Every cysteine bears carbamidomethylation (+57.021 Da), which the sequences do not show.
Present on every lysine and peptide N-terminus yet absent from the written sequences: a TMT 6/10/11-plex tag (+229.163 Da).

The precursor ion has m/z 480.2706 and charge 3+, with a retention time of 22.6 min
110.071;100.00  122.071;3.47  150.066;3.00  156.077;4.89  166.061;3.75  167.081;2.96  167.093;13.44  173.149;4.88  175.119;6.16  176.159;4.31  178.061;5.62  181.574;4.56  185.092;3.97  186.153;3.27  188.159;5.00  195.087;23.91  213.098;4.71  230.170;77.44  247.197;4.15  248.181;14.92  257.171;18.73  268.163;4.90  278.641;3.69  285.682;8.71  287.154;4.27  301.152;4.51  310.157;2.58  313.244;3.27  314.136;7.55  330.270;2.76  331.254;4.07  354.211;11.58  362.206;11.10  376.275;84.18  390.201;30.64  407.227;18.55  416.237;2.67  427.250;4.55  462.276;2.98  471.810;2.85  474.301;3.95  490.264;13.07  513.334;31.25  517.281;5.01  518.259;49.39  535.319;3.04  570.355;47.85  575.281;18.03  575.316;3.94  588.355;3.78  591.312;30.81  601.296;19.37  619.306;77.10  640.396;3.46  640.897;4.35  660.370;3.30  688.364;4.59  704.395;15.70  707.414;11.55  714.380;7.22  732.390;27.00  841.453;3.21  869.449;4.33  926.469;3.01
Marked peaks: 110.071 -> imm. H; 167.093 -> internal-HG-CO; 195.087 -> internal-HG; 230.170 -> intact tag; 257.171 -> y2^2+; 285.682 -> y3^2+; 354.211 -> y4^2+; 362.206 -> a1; 376.275 -> y1; 390.201 -> b1; 490.264 -> a2; 513.334 -> y2; 518.259 -> b2; 570.355 -> y3; 591.312 -> a3; 601.296 -> b3-H2O; 619.306 -> b3; 704.395 -> a4; 707.414 -> y4; 714.380 -> b4-H2O; 732.390 -> b4; 841.453 -> a5; 869.449 -> b5; 926.469 -> b6
Putative peptide: CQTIHGHK, very high
Chemical formula: C56[13C]8H105N17[15N]2O16S
Monoisotopic mass: 1437.7916 Da
Precursor mass error: -1.2 ppm
Intensity explained: 78%
Protein match: WD repeat-containing protein 7 (Wdr7, Q920I9)
Taxon: Mus musculus
Neutral mass: 1437.790 Da
Residues whose order the peaks leave open: none

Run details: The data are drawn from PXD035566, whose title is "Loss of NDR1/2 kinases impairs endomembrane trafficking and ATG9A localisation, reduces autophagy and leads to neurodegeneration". The material is from Mus musculus. Hippocampus lysis, trypsin digestion, TMT 10-plex labelling, pooling, C18 cleanup, sequential TiO2/Fe-NTA phosphoenrichment (flow-through for total proteome), high-pH reversed-phase fractionation; DDA on Orbitrap Eclipse with HCD MS2 or SPS MS3. Experimental condition: strain: C57BL/6J background; material: hippocampus; time: postnatal day 20; extract: total proteome (phospho-enrichment flow-through), high-pH reversed-phase fraction; tmt mix: 5 control and 5 Ndr1/2 double knockout hippocampi; fraction: high-pH fraction 4. Digested with trypsin. MS/MS on Orbitrap Eclipse, fragmentation by HCD.